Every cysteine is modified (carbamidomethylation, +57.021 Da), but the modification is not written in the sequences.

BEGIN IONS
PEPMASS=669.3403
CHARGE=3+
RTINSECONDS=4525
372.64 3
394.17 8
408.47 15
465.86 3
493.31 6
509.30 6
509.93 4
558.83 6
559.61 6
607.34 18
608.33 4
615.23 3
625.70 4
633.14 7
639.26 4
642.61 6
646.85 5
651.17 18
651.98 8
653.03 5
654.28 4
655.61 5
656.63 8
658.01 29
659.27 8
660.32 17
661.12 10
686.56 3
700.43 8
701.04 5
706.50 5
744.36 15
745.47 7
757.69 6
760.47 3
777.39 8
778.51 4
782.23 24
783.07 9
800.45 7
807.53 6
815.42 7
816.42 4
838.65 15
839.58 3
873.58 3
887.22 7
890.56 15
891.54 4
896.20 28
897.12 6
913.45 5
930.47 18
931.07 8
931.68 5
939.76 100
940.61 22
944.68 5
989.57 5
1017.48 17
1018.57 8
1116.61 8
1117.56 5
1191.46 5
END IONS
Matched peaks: 394.17 (y3+ +CSK); 493.31 (y4+ +V); 744.36 (y6+ +HN); 815.42 (y7+ +A); 408.47 (y7++); 930.47 (y8+ +D); 1017.48 (y9+ +S); 509.30 (y9++); 1116.61 (y10+ +V); 558.83 (y10++); 651.17 (y12++ +AI); 782.23 (y14++ +YV); 838.65 (y15++ +I); 896.20 (y16++ +D); 939.76 (y17++ +S); 706.50 (b6+); 777.39 (b7+ +A); 890.56 (b8+ +I); 989.57 (b9+ +V); 913.45 (y8-NH3+); 760.47 (b7-NH3+); 607.34 (y5+ or b5+); 700.43 (y13++ or b13++); 745.47 (y6+ iso1); 778.51 (b7+ iso1); 816.42 (y7+ iso1); 891.54 (b8+ iso1); 1018.57 (y9+ iso1); 1117.56 (y10+ iso1)
Top candidate: KSDIYVAIVSDAHNVCSK
ID confidence: 0.99
Intensity explained: 61%
Backbone bonds with an ion: 13 of 17
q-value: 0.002
Observed mass: 2004.999 Da

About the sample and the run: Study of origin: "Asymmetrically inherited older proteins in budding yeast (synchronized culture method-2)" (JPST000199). Taxonomy: Saccharomyces cerevisiae. Peptides were generated by digestion with trypsin. Run on LTQ Orbitrap. Fragment m/z values are accurate only to about 0.5.